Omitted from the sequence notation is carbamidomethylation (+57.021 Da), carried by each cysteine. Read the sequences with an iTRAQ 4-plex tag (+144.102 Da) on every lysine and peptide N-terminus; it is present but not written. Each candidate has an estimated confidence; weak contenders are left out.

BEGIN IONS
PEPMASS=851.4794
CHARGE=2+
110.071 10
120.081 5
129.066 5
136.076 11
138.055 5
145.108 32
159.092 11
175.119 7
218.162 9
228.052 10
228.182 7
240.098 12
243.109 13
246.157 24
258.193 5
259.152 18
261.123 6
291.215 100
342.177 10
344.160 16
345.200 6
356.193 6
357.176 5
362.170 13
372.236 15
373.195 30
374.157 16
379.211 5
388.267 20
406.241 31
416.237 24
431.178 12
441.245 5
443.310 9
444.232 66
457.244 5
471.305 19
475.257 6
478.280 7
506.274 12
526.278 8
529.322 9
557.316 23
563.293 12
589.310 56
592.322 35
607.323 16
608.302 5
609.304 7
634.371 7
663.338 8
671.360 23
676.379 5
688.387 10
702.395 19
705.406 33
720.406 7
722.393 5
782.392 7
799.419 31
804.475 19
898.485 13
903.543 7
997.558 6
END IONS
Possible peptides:
1. NNALNQVVLWDK (prob. 99%)
Molecular formula: C71[13C]6H124N20[15N]2O21 | Monoisotopic mass: 1700.9453 Da | Error: -0.6 ppm | Intensity explained: 56% | Protein: Signal peptidase complex subunit 3 (Spcs3, Q6ZWQ7) | Location: 97-108 | Species: Mus musculus | Observed mass: 1700.944 Da | Order not shown by the fragments: none
Interpreted peaks: 291.215 y_1 +K, 406.241 y_2 +D, 592.322 y_3 +W, 705.406 y_4 +L, 804.475 y_5 +V, 903.543 y_6 +V, 259.152 b_1 +N, 373.195 b_2 +N, 444.232 b_3 +A, 557.316 b_4 +L, 671.360 b_5 +N, 799.419 b_6 +Q, 898.485 b_7 +V, 997.558 b_8 +V, 782.392 b_6-17, 345.200 a_2, 416.237 a_3, 529.322 a_4, 243.109 NQ internal, 342.177 NQV internal, 356.193 LNQ internal, 441.245 NQVV internal, 159.092 imm(W), 145.108 intact tag

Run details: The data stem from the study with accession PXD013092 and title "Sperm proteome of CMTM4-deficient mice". Sampled organism(s): Mus musculus. Sample conditions: material: sperm; itraq mix: Cmtm4 knockout and wild type. The digesting enzyme was trypsin. Instrument = Q Exactive.